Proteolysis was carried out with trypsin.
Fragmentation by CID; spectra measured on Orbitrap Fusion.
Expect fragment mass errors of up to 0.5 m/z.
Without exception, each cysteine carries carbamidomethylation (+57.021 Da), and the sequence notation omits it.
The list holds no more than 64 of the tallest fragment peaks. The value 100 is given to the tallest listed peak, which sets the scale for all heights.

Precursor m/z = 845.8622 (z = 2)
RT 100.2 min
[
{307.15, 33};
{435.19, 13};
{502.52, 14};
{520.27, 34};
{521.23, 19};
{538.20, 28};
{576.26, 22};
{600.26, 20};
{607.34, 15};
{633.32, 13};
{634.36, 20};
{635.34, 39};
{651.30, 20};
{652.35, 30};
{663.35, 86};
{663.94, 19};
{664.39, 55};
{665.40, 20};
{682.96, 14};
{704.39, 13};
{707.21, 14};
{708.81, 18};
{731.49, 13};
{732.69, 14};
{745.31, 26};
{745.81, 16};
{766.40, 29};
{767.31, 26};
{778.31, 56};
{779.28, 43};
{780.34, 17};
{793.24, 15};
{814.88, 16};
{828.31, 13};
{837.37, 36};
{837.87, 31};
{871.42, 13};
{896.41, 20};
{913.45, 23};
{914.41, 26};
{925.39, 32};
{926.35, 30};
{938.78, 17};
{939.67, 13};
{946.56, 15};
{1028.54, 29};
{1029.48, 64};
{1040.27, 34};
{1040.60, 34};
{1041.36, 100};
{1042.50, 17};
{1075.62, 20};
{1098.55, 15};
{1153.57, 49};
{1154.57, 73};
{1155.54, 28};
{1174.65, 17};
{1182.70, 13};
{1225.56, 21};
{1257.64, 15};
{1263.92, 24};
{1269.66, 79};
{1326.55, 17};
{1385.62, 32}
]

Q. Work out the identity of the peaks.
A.
307.15	y(2)+
435.19	y(3)+
663.35	y(5)+
778.31	y(6)+
925.39	y(7)+
1040.27	y(8)+
1153.57	y(9)+
538.20	b(5)+
651.30	b(6)+
766.40	b(7)+
913.45	b(8)+
1028.54	b(9)+
520.27	b(5)-H2O+
633.32	b(6)-H2O+

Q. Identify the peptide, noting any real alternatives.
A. AMYTALDFDPMQCK
Est. probability: 0.99

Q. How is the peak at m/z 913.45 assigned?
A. m/z 913.45 is due to b(8)+, that is, the first 8 residues (AMYTALDF), charge 1+.